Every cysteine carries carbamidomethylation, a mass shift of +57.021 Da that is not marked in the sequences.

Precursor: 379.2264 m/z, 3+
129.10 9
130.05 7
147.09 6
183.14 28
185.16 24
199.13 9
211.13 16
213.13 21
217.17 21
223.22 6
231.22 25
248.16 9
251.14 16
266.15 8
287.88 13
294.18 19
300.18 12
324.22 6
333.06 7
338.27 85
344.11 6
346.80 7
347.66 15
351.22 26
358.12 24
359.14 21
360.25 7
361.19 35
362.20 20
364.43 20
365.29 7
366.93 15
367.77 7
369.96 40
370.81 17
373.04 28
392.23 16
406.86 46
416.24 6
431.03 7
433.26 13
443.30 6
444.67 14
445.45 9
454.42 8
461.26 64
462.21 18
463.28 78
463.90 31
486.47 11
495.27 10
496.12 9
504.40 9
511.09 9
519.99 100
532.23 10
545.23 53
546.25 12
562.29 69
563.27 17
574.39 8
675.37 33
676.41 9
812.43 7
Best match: PLIHLWQTK
Match confidence: 99%
PTMs: none; Precursor neutral mass: 1134.657 Da
Peak labels:
519.99  y8^2
338.27  y5^2
463.28  y7^2
562.29  y4
461.26  b4
406.86  y6^2
675.37  y5
183.14  a2
358.12  y3-H2O
462.21  b4 iso1
563.27  y4 iso1
211.13  b2
444.67  b7^2
287.88  b5^2
486.47  b8-H2O^2
495.27  b8^2
129.10  y1-H2O
248.16  y2
676.41  y5 iso1
574.39  b5
812.43  y6
443.30  b4-H2O
324.22  b3
147.09  y1

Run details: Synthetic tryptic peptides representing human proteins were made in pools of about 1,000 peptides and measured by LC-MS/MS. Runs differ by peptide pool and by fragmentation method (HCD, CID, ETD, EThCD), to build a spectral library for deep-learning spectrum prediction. Sample details: run type: standard; material: synthetic tryptic peptide pool. Fragment spectra were generated by CID and measured on Orbitrap Fusion ETD. Fragment m/z values are accurate only to about 0.5. Material: synthetic peptides.